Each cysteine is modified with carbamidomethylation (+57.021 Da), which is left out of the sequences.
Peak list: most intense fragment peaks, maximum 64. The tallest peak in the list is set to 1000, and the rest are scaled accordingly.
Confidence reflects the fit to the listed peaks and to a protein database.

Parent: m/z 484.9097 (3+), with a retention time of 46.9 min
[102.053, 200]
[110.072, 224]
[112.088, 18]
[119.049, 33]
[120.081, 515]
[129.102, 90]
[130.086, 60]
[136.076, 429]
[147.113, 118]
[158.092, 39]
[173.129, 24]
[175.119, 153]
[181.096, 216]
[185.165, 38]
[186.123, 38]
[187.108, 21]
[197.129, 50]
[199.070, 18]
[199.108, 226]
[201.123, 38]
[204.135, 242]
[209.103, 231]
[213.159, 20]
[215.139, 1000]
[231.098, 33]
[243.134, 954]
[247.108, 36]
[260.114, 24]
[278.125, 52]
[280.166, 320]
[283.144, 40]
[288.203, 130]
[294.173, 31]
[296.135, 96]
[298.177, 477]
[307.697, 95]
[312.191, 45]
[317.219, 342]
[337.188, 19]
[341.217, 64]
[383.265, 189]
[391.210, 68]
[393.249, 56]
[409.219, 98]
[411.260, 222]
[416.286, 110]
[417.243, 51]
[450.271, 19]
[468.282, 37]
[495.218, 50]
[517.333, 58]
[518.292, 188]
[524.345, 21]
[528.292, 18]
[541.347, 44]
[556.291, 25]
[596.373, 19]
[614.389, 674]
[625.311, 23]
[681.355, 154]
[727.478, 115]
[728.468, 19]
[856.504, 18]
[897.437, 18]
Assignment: HASLFSEYTELR (99%)
Elemental formula: C65H97N17O21
Explained intensity: 30%
Bond coverage: 9 of 11
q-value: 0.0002
Observed mass: 1451.707 Da
Order taken from the database: H1-A2, S6-E7
Peak assignments: immonium E (102.053), immonium H (110.072), immonium R-NH3 (112.088), immonium F (120.081), immonium Y (136.076), y1-NH3+ (158.092), y1+ (175.119), b2+ (209.103), b3-H2O+ (278.125), y2+ (288.203), b3+ (296.135), b4-H2O+ (391.210), b4+ (409.219), y3+ (417.243), y4+ (518.292), a5+ (528.292), b5+ (556.291), b6-H2O+ (625.311), y5+ (681.355), y7+ (897.437)
Probable second peptide in the scan: LEIPTVIGK/2 at m/z 485.30, with y1+ (147.113), y2+ (204.135), b2+ (243.134), y3+ (317.219), y4+ (416.286), y5+ (517.333), y6+ (614.389)

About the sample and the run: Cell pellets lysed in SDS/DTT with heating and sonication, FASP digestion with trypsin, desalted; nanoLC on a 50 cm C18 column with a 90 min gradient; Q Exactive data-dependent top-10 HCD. Sample details: organism: Treponema pedis; material: cell pellet. Cleavage enzyme: trypsin. The instrument in this experiment was Q Exactive.